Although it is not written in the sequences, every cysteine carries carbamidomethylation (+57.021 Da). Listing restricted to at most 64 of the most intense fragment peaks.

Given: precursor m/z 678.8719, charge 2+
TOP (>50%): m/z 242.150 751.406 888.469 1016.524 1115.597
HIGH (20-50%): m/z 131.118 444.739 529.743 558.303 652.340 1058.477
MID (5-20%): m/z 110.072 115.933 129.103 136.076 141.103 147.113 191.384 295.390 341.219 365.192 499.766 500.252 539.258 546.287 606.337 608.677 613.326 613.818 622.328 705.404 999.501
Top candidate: LQVQHVINYSR, 0.99
Modifications: none; Theoretical neutral mass: 1355.7310 Da; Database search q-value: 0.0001; Source protein: MICOS complex subunit MIC27 (MIC27, P50945); Position in protein: 78-88; Measured neutral mass: 1355.729 Da; Order not fixed by the main ion series: N8-R11
Peak assignments: 110.072: imm H, 136.076: imm Y, 242.150: b2, 341.219: b3, 365.192: int. VQH, 444.739: y7++, 499.766: y8-H2O++, 500.252: y8-NH3++, 539.258: y4, 558.303: y9++, 606.337: b5, 613.326: y10-H2O++, 613.818: y10-NH3++, 622.328: y10++, 652.340: y5, 705.404: b6, 751.406: y6, 888.469: y7, 999.501: y8-NH3, 1016.524: y8, 1115.597: y9

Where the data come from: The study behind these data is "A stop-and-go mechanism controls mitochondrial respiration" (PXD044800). The sample comes from Saccharomyces cerevisiae. Sample details: material: mitochondria. The peptides come from proteins digested with trypsin. Data were collected on Orbitrap Exploris 480.